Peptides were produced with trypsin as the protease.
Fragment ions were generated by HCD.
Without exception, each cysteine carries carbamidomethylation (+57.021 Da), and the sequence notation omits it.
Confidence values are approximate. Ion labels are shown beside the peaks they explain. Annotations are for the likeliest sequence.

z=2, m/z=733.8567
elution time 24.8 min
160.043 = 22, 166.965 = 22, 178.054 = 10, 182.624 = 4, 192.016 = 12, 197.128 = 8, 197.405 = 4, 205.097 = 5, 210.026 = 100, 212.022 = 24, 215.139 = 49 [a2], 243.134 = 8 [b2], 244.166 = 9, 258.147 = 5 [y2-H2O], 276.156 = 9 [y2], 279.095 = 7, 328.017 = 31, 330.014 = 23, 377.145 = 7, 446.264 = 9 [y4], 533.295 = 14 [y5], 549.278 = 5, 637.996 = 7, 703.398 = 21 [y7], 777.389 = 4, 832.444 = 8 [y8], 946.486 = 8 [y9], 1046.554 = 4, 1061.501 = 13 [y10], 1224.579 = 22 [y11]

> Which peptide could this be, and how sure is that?
EIYDNEGISGIEK - confident

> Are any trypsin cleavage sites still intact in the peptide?
It has none.

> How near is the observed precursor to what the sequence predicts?
The expected m/z is 733.8541, making the error +3.5 ppm.